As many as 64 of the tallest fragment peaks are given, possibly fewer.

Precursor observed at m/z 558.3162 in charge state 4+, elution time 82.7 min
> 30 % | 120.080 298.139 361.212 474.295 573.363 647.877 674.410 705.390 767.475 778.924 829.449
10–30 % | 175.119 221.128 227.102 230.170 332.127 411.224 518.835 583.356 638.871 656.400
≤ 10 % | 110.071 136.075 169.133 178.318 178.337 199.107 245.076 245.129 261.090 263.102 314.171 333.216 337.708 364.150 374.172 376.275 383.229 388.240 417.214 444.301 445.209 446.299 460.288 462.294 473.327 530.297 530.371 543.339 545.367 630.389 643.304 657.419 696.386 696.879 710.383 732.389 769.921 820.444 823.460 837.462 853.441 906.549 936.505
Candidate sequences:
* (+229.16)-MLVTFDEELRPLPVSVR: confident
Modified residues: a TMT 6/10/11-plex tag on the N-terminus | Molecular formula: C98[13C]4H169N24[15N]O28S | Monoisotopic mass: 2229.2394 Da | Mass error: -1.7 ppm | Explained intensity: 76% | Bond coverage: 13 of 16 | From protein: 26S proteasome non-ATPase regulatory subunit 2 (PSMD2, Q13200) | Taxon: Homo sapiens | Measured neutral mass: 2229.236 Da | Order not fixed by the main ion series: P11-L12, V14-V16
Assigned peaks:
120.08  immonium F
175.12  y1
230.17  cleaved tag
245.08  DE internal
263.10  FD internal
333.22  a1
361.21  b1
364.15  TFD internal
383.23  PVSV internal
446.30  a2
460.29  y4
462.29  y8^2
474.30  b2
518.84  y9^2
545.37  a3
573.36  b3
583.36  y10^2
638.87  y11-H2O^2
647.88  y11^2
656.40  b4-H2O
674.41  b4
696.39  y12-H2O^2
696.88  y12-NH3^2
705.39  y12^2
732.39  b10^2
767.48  y7
769.92  y13-H2O^2
778.92  y13^2
820.44  y14-H2O^2
829.45  y14^2
837.46  b12^2
906.55  y8-NH3
936.51  b6

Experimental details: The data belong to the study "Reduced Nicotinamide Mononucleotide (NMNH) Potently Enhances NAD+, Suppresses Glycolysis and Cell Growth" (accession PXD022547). organism=Homo sapiens. Sample conditions: material: cultured cells. The protease used was trypsin. For these measurements the instrument was Orbitrap Fusion Lumos and fragmentation was done by HCD.